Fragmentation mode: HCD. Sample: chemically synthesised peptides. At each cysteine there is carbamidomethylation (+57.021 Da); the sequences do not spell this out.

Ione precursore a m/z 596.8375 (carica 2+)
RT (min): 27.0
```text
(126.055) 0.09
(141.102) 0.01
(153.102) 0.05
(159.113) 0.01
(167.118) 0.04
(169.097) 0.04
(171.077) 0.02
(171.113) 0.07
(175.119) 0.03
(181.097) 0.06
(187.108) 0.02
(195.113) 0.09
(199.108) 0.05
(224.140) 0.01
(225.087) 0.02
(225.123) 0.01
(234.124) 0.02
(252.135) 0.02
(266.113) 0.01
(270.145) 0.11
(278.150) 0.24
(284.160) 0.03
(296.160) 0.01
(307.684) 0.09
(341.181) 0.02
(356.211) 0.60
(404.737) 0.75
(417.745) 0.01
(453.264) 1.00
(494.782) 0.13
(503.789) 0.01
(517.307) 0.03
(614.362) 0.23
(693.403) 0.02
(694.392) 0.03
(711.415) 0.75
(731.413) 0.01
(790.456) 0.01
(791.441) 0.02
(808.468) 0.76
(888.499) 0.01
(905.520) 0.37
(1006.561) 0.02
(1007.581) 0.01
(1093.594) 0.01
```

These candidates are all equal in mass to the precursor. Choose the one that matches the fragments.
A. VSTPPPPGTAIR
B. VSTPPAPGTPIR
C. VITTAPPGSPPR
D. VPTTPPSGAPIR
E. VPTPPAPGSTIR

It is A, VSTPPPPGTAIR.

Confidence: 99%
Fragment annotation:
159.113,a2
167.118,int PP-CO
169.097,b2-H2O
171.113,int TP-CO
175.119,y1
181.097,int TP-H2O
187.108,b2
195.113,int PP
199.108,int TP
252.135,int PPG
270.145,b3-H2O
278.150,int TPP-H2O
296.160,int TPP
307.684,y6++
356.211,y7++
404.737,y8++
453.264,y9++
494.782,y10-H2O++
503.789,y10++
517.307,y5
614.362,y6
693.403,y7-H2O
694.392,y7-NH3
711.415,y7
790.456,y8-H2O
791.441,y8-NH3
808.468,y8
888.499,y9-NH3
905.520,y9
1006.561,y10
1093.594,y11